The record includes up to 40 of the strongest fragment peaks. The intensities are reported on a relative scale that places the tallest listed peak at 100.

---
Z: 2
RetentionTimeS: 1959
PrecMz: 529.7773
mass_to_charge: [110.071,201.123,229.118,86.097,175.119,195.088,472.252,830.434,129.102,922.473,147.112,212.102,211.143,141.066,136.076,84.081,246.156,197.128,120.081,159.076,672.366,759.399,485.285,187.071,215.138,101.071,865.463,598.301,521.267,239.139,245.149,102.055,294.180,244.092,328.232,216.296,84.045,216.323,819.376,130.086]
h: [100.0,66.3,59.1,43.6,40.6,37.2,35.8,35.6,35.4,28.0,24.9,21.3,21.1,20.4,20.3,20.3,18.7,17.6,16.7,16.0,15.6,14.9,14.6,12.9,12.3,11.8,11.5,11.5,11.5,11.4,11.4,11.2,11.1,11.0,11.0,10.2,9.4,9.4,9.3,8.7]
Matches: {"VEASSLPEAR": 0.99}
Molecular formula: C44H75N13O17 | Precursor error: -0.3 ppm | Share of listed intensity explained: 40% | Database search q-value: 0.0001 | Neutral mass: 1057.540 Da | Residues whose order the peaks leave open: V1-E2, S5-L6, P7-E8
Peaks accounted for:
201.12 → a2
229.12 → b2
86.10 → imm. L/I
175.12 → y1
472.25 → y4
830.43 → y8
246.16 → y2
672.37 → y6
759.40 → y7
521.27 → precursor-17^2+
102.06 → imm. E
84.05 → imm. E-18

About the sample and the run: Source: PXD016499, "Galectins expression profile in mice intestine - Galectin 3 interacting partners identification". The sample analysed here came from Mus musculus. Sample conditions: strain: C57BL/6; material: jejunum enterocytes. The digest was prepared with trypsin. Fragmentation by HCD.